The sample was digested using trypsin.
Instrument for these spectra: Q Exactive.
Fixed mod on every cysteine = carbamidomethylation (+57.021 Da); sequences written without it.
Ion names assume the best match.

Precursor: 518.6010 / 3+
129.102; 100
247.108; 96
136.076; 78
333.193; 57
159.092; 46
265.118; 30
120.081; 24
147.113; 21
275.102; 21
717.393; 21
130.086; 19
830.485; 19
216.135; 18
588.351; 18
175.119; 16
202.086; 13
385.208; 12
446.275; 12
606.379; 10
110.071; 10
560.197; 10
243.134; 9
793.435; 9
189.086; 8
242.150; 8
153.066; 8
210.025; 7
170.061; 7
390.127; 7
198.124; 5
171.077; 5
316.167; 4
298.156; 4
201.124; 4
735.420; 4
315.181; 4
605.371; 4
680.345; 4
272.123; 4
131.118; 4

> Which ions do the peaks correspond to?
y1 at 147.113, y2 at 333.193, y3 at 446.275, y5 at 588.351, y6 at 717.393, y7 at 830.485, y1-H2O at 129.102, y1-NH3 at 130.086, y2-H2O at 315.181, y2-NH3 at 316.167, b2-H2O at 275.102, b3-H2O at 390.127, a2 at 265.118, internal TS-H2O at 171.077, internal TS at 189.086, internal SK-H2O at 198.124, internal SK at 216.135, internal IE at 243.134, internal EAA at 272.123, internal IEAA at 385.208, Imm-Y at 136.076, Imm-W at 159.092

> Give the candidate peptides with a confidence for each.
{"EYDTSKIEAAIWK": "99%"}

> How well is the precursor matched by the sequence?
m/z (calc) = 518.5997; error = +2.5 ppm.